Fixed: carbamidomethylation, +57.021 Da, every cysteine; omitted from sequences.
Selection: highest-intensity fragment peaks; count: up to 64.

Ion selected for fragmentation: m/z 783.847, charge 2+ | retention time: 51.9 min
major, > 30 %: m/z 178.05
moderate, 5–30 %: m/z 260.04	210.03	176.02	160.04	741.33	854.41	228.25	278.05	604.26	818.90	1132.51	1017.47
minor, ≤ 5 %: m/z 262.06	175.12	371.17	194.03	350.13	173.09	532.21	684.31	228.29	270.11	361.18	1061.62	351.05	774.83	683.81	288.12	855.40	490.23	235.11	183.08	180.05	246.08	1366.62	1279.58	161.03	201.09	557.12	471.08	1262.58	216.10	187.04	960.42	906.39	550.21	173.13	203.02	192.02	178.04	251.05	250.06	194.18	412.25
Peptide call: EASFDYLHNEGER, 99%
Chemical formula: C67H95N19O25
Share of listed intensity explained: 27%
Bonds covered: 10 of 12
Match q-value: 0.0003
Order not shown by the fragments: E1-A2, G11-E12
Annotation: 173.09 is a2 | 175.12 is y1 | 183.08 is b2-H2O | 201.09 is b2 | 270.11 is b3-H2O | 288.12 is b3 | 350.13 is internal-SFD | 361.18 is y3 | 371.17 is y6++ | 490.23 is y4 | 532.21 is b5-H2O | 550.21 is b5 | 604.26 is y5 | 683.81 is y11++ | 684.31 is y11++ isotope | 741.33 is y6 | 774.83 is parent-H2O++ | 854.41 is y7 | 1017.47 is y8 | 1132.51 is y9 | 1279.58 is y10 | 1366.62 is y11

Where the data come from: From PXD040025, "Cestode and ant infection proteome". Species sampled: Temnothorax nylanderi. Protein digestion was performed with trypsin. Acquisition: HCD on Q Exactive HF.